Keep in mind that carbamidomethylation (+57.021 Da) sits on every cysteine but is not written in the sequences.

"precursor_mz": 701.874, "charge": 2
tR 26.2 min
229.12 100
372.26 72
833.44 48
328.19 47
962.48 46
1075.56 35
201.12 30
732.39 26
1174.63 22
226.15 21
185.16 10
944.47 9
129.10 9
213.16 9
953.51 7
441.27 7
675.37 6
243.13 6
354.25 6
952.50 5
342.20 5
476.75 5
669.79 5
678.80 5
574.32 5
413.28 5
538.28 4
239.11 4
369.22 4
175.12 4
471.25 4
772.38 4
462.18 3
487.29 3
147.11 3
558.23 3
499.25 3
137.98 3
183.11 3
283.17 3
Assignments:
- 147.11: y1
- 372.26: y3
- 487.29: y4
- 574.32: y5
- 675.37: y6
- 732.39: y7
- 833.44: y8
- 962.48: y9
- 1075.56: y10
- 538.28: y10++
- 1174.63: y11
- 229.12: b2
- 328.19: b3
- 441.27: b4
- 129.10: y1-H2O
- 354.25: y3-H2O
- 944.47: y9-H2O
- 201.12: a2
- 413.28: a4
- 185.16: VL-CO internal
- 213.16: VL internal
- 226.15: PK internal
- 243.13: LE internal
- 342.20: EVL internal
- 471.25: EVLE internal
Candidate: VEVLETGTSDPKK, firm, 99%
Modified residues: none | Theoretical neutral mass: 1401.7351 Da | Share of listed intensity explained: 90% | Bonds covered: 10 of 12 | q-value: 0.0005 | Precursor neutral mass: 1401.733 Da

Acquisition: Digest: trypsin. The peptides were measured on Orbitrap Fusion.